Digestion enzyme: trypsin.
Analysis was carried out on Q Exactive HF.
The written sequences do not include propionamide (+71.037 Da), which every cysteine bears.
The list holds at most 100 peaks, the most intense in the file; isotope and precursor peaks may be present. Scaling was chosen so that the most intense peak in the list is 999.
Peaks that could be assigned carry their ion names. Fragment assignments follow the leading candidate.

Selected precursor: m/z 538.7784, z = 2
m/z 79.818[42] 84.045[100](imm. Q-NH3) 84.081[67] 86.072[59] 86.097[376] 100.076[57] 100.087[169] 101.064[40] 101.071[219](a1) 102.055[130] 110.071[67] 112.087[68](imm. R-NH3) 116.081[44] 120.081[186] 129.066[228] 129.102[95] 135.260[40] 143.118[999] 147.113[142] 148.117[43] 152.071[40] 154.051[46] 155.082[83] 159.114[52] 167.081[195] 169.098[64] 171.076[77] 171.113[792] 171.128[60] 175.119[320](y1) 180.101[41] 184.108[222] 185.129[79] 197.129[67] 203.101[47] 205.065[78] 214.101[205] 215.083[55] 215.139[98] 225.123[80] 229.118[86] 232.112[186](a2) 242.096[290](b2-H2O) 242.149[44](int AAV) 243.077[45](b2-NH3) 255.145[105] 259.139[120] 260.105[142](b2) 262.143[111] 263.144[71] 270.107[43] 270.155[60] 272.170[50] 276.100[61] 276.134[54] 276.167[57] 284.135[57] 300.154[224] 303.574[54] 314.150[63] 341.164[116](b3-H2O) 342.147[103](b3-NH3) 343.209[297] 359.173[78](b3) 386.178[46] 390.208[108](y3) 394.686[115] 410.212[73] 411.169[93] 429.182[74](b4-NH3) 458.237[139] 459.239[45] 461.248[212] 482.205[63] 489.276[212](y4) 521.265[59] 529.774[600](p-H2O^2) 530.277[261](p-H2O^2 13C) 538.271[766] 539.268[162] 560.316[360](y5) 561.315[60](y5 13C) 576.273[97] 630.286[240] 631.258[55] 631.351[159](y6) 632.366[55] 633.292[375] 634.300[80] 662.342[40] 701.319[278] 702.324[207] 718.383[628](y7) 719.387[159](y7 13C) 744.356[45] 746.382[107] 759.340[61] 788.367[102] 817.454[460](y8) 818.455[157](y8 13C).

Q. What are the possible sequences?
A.
- QMVSAAVQSR - 0.99

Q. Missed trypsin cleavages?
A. No missed cleavages.

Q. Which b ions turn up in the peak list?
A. b2 and b3.